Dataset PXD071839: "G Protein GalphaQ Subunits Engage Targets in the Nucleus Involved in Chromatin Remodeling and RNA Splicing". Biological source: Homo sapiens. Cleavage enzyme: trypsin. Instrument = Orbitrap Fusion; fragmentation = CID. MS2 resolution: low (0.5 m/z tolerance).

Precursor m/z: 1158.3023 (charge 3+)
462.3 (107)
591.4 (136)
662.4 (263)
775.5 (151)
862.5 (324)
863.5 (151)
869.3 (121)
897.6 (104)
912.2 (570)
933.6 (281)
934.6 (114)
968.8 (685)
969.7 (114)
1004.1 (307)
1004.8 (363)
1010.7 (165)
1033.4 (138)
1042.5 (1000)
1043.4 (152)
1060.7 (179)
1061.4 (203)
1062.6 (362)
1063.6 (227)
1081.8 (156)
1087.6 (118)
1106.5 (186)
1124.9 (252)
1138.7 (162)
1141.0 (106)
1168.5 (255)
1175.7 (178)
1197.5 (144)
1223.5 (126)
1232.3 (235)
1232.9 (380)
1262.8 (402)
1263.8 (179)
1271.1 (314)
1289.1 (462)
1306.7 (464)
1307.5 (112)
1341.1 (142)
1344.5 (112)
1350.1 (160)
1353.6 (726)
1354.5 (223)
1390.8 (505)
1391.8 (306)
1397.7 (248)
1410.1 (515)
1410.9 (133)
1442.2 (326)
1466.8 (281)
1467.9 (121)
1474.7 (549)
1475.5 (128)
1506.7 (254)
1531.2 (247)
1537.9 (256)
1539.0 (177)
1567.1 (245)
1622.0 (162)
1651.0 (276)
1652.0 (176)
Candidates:
  NVQALEIELQSQLALK[+304.2071]QSLEASLAETEGR (confidence 0.99)
Mods: a TMTpro tag on K16
Formula: C143[13C]7H255N39[15N]2O52
Theoretical neutral mass: 3471.8745 Da
Precursor mass error: +3.0 ppm
Intensity explained: 81%
Source protein: Keratin, type I cytoskeletal 10 (KRT10, P13645)
Neutral mass: 3471.885 Da
Order taken from the database: N1-V2, Q3-A4, T26-R29
Peak labels:
462.3 (107) (y4)
591.4 (136) (y5)
662.4 (263) (y6)
775.5 (151) (y7)
862.5 (324) (y8)
863.5 (151) (y8 isotope)
869.3 (121) (?)
897.6 (104) (b8)
912.2 (570) (y14 2+)
933.6 (281) (y9)
934.6 (114) (y9 isotope)
968.8 (685) (y15 2+)
969.7 (114) (?)
1004.1 (307) (y16 2+)
1004.8 (363) (?)
1010.7 (165) (b9)
1033.4 (138) (b16-H2O 2+)
1042.5 (1000) (b16 2+)
1043.4 (152) (?)
1060.7 (179) (y17 2+)
1061.4 (203) (?)
1062.6 (362) (y10)
1063.6 (227) (y10 isotope)
1081.8 (156) (?)
1087.6 (118) (y27 3+)
1106.5 (186) (b17 2+)
1124.9 (252) (y18 2+)
1138.7 (162) (b10)
1141.0 (106) (b18-H2O 2+)
1168.5 (255) (y19 2+)
1175.7 (178) (y11)
1197.5 (144) (b19-H2O 2+)
1223.5 (126) (?)
1232.3 (235) (y20 2+)
1232.9 (380) (?)
1262.8 (402) (y12)
1263.8 (179) (y12 isotope)
1271.1 (314) (b20 2+)
1289.1 (462) (y21 2+)
1306.7 (464) (b21 2+)
1307.5 (112) (?)
1341.1 (142) (?)
1344.5 (112) (?)
1350.1 (160) (b22 2+)
1353.6 (726) (y22 2+)
1354.5 (223) (?)
1390.8 (505) (y13)
1391.8 (306) (y13 isotope)
1397.7 (248) (?)
1410.1 (515) (y23 2+)
1410.9 (133) (?)
1442.2 (326) (b24 2+)
1466.8 (281) (b13)
1467.9 (121) (b13 isotope)
1474.7 (549) (y24 2+)
1475.5 (128) (?)
1506.7 (254) (b25 2+)
1531.2 (247) (y25 2+)
1537.9 (256) (b14)
1539.0 (177) (b14 isotope)
1567.1 (245) (?)
1622.0 (162) (?)
1651.0 (276) (b15)
1652.0 (176) (b15 isotope)